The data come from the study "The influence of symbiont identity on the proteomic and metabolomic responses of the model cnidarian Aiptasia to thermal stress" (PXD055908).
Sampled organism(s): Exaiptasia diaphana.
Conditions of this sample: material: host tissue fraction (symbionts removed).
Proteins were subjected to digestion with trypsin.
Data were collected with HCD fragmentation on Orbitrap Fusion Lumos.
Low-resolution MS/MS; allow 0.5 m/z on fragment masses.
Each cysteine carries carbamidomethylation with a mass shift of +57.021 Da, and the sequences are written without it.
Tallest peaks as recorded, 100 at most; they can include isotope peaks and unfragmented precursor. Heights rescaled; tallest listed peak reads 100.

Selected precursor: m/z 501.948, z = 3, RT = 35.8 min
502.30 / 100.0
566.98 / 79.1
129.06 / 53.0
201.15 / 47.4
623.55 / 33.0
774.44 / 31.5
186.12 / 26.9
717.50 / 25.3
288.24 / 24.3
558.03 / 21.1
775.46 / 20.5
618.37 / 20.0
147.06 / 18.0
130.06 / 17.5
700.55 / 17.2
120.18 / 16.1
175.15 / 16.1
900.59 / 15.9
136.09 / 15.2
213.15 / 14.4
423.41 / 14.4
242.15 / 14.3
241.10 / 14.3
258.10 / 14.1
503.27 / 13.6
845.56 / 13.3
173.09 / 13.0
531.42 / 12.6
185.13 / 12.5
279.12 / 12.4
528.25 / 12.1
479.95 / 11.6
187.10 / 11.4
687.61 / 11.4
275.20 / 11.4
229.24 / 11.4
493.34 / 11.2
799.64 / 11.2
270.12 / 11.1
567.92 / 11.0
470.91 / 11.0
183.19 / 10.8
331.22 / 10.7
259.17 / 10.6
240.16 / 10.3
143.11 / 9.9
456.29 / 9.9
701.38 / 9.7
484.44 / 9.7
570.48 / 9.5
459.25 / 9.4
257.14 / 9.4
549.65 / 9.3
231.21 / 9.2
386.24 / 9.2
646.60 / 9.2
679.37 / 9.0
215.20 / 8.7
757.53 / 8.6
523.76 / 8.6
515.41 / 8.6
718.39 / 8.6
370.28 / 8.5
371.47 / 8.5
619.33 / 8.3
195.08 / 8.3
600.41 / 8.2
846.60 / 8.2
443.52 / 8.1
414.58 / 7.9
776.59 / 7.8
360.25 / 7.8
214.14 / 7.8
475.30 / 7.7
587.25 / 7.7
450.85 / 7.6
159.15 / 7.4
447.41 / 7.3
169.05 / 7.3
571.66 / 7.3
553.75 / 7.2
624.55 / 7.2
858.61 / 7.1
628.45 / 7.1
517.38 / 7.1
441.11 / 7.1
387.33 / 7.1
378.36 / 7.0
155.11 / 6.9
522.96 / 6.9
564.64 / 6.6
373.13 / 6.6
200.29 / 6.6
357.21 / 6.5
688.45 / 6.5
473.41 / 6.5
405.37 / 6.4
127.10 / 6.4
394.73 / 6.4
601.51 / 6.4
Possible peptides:
1) EEISSLKVTLEQK, 0.99
Mods: none
Molecular formula: C65H114N16O24
Bonds covered: 10 of 12
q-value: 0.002
Protein: FERM domain-containing protein (A0A913X903)
Position in protein: 454-466
Taxon: Exaiptasia diaphana
Precursor neutral mass: 1502.822 Da
Order not fixed by the main ion series: L10-E11
Peak annotations:
mz,ion
566.98,y10++
129.06,y1-H2O
623.55,y11++
717.50,y6
618.37,y5
147.06,y1
423.41,y7++
845.56,y7
479.95,y8++
275.20,y2
459.25,b4
718.39,y6 isotope
619.33,y5 isotope
846.60,y7 isotope
517.38,y4